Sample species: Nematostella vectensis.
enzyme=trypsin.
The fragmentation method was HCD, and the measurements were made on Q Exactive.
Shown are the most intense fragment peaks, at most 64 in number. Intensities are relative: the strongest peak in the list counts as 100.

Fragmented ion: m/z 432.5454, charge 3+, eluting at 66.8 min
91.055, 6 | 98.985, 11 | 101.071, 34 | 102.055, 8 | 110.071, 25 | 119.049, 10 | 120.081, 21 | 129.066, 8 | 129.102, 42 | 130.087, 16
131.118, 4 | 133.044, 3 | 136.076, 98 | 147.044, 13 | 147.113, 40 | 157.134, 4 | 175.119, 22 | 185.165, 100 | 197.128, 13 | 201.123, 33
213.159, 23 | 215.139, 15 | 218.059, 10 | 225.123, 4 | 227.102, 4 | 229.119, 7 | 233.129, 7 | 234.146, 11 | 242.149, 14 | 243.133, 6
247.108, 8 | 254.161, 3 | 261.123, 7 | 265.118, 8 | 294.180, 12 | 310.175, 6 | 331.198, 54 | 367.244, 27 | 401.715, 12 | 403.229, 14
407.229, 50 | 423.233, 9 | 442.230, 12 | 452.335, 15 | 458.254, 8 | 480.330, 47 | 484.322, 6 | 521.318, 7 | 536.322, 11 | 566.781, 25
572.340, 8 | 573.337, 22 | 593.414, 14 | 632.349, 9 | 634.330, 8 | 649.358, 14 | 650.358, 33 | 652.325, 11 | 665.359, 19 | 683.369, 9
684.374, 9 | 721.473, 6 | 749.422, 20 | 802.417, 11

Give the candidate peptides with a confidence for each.
YGC[+57.0215]LHEIFTR (confidence 0.99)

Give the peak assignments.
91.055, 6 [?] | 98.985, 11 [?] | 101.071, 34 [?] | 102.055, 8 [imm E] | 110.071, 25 [imm H] | 119.049, 10 [?] | 120.081, 21 [imm F] | 129.066, 8 [?] | 129.102, 42 [?] | 130.087, 16 [?]
131.118, 4 [?] | 133.044, 3 [imm C(cam)] | 136.076, 98 [imm Y] | 147.044, 13 [?] | 147.113, 40 [?] | 157.134, 4 [?] | 175.119, 22 [y1] | 185.165, 100 [?] | 197.128, 13 [?] | 201.123, 33 [?]
213.159, 23 [?] | 215.139, 15 [?] | 218.059, 10 [?] | 225.123, 4 [?] | 227.102, 4 [?] | 229.119, 7 [?] | 233.129, 7 [?] | 234.146, 11 [?] | 242.149, 14 [?] | 243.133, 6 [?]
247.108, 8 [?] | 254.161, 3 [?] | 261.123, 7 [?] | 265.118, 8 [?] | 294.180, 12 [?] | 310.175, 6 [?] | 331.198, 54 [?] | 367.244, 27 [?] | 401.715, 12 [y6(2+)] | 403.229, 14 [?]
407.229, 50 [?] | 423.233, 9 [y3] | 442.230, 12 [?] | 452.335, 15 [?] | 458.254, 8 [y7(2+)] | 480.330, 47 [?] | 484.322, 6 [?] | 521.318, 7 [?] | 536.322, 11 [y4] | 566.781, 25 [y9(2+)]
572.340, 8 [?] | 573.337, 22 [?] | 593.414, 14 [?] | 632.349, 9 [?] | 634.330, 8 [?] | 649.358, 14 [?] | 650.358, 33 [?] | 652.325, 11 [?] | 665.359, 19 [y5] | 683.369, 9 [?]
684.374, 9 [?] | 721.473, 6 [?] | 749.422, 20 [?] | 802.417, 11 [y6]
Likely also present: RPLILQLQPSK, charge 3, m/z 431.61; its peaks: 147.11 y1, 234.15 y2, 254.16 b2, 331.20 y3, 367.24 b3, 480.33 b4, 572.34 y5, 593.41 b5, 721.47 b6